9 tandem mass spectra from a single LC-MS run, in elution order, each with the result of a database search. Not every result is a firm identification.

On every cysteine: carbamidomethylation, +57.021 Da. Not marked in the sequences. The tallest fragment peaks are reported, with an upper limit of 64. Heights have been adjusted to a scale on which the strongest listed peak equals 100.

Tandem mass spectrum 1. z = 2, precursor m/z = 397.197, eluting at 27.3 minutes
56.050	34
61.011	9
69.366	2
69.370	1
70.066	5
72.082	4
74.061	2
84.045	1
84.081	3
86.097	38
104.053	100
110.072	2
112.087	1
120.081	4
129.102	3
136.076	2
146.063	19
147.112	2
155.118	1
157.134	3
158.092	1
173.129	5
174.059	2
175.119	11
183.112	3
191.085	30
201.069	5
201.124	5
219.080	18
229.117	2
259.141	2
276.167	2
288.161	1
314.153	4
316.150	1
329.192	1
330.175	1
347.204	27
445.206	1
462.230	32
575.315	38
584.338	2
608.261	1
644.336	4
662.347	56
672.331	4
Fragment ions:
* 175.119 = y1
* 462.230 = y4
* 575.315 = y5
* 288.161 = y5²⁺
* 662.347 = y6
* 219.080 = b2
* 158.092 = y1-NH3
* 445.206 = y4-NH3
* 644.336 = y6-H2O
* 201.069 = b2-H2O
* 314.153 = b3-H2O
* 191.085 = a2
* 173.129 = SI-CO internal
* 183.112 = SI-H2O internal
* 201.124 = SI internal
* 84.045 = imm E-H2O
* 86.097 = imm L/I
* 104.053 = imm M
* 112.087 = imm R-NH3
Possible peptides: {"MSISAER": "70%", "something unlisted": "30%"}

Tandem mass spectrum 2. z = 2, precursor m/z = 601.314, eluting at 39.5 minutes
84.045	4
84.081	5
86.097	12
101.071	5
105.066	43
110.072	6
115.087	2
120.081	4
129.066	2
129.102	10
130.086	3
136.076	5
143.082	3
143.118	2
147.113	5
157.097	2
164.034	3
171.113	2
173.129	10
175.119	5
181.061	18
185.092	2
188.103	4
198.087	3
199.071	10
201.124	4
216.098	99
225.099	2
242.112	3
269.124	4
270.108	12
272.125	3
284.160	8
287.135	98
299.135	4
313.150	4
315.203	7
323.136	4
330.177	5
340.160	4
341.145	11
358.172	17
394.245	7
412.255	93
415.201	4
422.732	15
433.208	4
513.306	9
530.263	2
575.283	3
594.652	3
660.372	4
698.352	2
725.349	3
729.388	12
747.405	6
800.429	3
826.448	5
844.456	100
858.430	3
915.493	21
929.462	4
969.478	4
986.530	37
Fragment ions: none
Possible peptides: unknown

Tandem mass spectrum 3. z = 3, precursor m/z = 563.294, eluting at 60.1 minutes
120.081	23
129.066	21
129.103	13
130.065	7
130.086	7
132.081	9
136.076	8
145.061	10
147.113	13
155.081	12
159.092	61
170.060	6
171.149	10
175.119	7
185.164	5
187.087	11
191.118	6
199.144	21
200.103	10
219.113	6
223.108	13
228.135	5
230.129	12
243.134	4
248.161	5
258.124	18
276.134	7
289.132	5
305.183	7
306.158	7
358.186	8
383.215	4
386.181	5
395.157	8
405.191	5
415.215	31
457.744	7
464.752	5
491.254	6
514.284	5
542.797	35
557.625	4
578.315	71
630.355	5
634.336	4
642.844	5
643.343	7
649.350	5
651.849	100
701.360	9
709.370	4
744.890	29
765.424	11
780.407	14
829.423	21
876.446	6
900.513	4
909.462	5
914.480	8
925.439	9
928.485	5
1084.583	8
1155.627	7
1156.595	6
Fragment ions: none
Possible peptides: unknown

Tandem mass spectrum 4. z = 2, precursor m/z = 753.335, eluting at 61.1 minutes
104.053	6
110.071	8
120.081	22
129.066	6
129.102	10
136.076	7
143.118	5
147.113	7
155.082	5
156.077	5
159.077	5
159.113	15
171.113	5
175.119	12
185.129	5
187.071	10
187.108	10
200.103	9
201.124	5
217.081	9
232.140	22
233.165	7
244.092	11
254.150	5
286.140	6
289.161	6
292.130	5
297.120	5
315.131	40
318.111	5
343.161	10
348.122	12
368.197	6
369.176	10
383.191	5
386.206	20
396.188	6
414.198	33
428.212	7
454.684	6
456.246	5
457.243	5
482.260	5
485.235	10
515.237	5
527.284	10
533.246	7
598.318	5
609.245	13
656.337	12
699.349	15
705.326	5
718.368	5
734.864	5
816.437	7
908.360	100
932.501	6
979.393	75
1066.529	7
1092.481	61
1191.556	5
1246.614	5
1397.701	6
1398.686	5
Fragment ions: none
Possible peptides: none found

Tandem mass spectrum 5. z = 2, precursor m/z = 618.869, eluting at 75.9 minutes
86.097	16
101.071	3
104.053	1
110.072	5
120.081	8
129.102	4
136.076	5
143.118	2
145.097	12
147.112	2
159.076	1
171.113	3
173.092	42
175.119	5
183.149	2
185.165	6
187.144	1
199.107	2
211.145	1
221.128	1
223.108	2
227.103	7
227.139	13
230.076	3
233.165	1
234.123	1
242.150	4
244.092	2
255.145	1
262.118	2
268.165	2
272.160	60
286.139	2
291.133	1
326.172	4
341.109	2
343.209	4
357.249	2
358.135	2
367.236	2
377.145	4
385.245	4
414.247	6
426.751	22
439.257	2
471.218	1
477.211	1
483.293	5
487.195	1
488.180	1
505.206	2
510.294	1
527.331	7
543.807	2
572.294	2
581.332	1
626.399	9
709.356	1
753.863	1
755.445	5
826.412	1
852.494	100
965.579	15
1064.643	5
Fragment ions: none
Possible peptides: no peptide assigned

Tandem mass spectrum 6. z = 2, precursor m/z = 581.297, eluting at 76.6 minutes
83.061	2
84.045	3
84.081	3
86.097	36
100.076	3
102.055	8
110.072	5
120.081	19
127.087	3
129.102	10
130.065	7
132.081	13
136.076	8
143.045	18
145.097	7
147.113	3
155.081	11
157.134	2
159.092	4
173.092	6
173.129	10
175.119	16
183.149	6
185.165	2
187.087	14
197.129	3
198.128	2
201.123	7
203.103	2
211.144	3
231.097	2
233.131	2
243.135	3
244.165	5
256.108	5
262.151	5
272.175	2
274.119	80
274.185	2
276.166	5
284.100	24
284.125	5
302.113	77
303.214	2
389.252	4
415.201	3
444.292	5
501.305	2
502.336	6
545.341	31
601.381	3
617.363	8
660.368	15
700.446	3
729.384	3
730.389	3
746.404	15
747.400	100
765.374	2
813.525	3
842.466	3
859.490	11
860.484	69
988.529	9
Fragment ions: none
Possible peptides: unknown
A peptide near this m/z would explain some peaks: ATELEDLLTR/2 at m/z 580.81, with b2 173.092, y1 175.119, y2 276.166, y3 389.252, y4 502.336, y5 617.363, y6 746.404, y7 859.490, y8 988.529

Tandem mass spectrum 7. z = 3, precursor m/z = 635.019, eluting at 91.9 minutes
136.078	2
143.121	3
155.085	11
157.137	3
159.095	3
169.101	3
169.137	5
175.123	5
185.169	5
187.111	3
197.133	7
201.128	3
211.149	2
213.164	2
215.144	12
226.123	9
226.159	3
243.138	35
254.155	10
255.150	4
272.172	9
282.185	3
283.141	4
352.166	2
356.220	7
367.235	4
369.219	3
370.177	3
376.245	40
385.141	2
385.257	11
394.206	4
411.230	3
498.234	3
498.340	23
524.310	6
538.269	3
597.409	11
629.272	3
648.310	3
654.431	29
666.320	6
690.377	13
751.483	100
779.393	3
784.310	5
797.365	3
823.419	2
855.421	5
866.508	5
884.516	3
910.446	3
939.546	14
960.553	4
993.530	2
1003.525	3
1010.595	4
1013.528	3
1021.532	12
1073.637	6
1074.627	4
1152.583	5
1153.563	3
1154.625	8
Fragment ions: none
Possible peptides: unknown

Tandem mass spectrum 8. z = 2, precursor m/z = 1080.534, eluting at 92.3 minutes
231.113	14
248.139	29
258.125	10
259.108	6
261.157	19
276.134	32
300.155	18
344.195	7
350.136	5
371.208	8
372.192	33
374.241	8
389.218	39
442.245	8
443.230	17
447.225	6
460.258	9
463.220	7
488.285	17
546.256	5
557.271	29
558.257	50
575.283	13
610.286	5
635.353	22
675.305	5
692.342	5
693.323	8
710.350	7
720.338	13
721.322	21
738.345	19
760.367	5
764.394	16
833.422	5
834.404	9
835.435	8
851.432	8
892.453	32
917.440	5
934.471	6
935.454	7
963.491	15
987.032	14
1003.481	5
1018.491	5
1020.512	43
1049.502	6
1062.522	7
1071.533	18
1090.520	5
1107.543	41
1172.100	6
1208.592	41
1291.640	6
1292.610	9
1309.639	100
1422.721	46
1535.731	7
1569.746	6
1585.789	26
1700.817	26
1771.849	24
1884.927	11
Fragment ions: none
Possible peptides: no reliable match

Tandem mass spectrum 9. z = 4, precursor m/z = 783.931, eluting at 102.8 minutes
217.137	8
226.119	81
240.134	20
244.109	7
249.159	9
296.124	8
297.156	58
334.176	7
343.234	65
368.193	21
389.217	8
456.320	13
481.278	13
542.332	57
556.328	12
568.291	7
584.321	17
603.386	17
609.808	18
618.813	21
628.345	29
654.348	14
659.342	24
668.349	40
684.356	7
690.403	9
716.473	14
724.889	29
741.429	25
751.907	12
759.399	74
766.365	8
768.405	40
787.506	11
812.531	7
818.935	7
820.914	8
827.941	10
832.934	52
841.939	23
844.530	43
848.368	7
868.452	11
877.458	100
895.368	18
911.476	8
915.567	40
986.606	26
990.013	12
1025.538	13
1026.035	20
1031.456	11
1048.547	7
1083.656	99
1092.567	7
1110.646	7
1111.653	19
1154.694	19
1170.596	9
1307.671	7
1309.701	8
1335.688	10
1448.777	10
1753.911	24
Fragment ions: none
Possible peptides: no reliable match

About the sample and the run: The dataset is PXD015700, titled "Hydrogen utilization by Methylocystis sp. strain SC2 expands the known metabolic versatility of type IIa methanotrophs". The sample was taken from Methylocystis hydrogenophila. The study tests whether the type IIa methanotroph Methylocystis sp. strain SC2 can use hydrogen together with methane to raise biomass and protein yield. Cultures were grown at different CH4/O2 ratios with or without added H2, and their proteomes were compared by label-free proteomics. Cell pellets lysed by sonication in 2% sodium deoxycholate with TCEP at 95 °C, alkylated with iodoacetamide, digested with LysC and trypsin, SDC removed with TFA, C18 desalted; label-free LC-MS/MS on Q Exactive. The digesting enzyme was trypsin. The peptides were measured on Q Exactive.